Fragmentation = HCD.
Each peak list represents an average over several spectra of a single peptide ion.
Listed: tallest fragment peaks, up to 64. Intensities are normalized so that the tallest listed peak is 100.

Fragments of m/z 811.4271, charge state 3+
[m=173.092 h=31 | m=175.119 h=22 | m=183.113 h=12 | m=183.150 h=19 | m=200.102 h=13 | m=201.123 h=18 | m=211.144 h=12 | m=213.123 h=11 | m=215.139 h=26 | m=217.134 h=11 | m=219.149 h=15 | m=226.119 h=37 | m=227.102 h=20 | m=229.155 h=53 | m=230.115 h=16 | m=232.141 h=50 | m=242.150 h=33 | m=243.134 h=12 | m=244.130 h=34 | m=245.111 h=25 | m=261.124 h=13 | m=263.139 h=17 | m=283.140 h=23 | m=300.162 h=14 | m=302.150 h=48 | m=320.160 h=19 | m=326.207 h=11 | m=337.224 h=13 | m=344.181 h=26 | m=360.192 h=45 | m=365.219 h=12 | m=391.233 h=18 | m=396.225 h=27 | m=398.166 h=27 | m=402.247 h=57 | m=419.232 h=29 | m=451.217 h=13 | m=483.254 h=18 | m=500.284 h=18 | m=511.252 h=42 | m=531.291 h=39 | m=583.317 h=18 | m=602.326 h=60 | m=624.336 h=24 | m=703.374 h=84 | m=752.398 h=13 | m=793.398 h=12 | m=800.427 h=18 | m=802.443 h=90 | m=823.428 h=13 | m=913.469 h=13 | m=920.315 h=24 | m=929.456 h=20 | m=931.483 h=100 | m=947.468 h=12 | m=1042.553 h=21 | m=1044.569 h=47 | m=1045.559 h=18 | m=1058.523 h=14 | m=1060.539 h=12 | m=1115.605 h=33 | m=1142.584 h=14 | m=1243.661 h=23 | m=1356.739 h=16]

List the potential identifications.
1. ATF(+47.98)VVDPQGIIQAIEVTAEGIGR | high, 99%

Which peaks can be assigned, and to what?
y1 175.119
y2 232.141
y4 402.247
y5 531.291
y6 602.326
y7 703.374
y8 802.443
y9 931.483
y10 1044.569
y11 1115.605
y12 1243.661
y13 1356.739
b2 173.092
y9-H2O 913.469
b10-H2O 1058.523
internal VT-H2O 183.113
internal QA 200.102
internal VT 201.123
internal IE-CO 215.139
internal PQ 226.119
internal IQ 242.150
internal IE 243.134
internal PQG 283.140
internal PQGI 396.225
internal DPQG 398.166
y10+i 1045.559